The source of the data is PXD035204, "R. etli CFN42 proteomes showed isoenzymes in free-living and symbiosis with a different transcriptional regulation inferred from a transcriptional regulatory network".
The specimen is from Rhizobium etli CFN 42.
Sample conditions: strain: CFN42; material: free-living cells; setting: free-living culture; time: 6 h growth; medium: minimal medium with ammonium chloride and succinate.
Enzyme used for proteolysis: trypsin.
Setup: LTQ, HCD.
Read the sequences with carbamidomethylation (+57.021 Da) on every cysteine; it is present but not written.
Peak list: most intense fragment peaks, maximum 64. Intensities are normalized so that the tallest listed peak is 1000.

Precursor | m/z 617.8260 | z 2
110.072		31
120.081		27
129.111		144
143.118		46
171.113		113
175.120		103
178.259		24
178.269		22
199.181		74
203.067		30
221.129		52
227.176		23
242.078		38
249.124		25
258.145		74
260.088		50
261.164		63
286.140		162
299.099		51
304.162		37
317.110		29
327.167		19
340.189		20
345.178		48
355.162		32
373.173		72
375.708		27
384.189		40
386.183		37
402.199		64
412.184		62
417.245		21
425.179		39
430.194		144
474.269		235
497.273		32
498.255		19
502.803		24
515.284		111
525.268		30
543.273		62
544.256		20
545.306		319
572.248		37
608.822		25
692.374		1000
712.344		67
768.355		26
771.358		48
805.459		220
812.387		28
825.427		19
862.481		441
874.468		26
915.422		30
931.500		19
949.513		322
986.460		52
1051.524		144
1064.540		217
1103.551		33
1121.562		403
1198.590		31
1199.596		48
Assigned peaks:
175.120 y1 +R
304.162 y2 +E
417.245 y3 +L
474.269 y4 +G
545.306 y5 +A
692.374 y6 +F
805.459 y7 +I
862.481 y8 +G
949.513 y9 +S
1064.540 y10 +D
1121.562 y11 +G
171.113 b2 +LG
286.140 b3 +D
373.173 b4 +S
430.194 b5 +G
543.273 b6 +I
1103.551 y11-H2O
355.162 b4-H2O
412.184 b5-H2O
525.268 b6-H2O
143.118 a2
258.145 a3
345.178 a4
402.199 a5
515.284 a6
608.822 precursor-H2O++
203.067 internal DS
242.078 internal GDS-H2O
260.088 internal GDS
317.110 internal GDSG
120.081 imm F
Ranked matches:
  LGDSGIFAGLER - 0.99
Error: +1.7 ppm | Explained intensity: 77% | Protein match: glutathione transferase (gstch1, Q2KDI2) | Taxon: Rhizobium etli | Residues the ladder does not order: none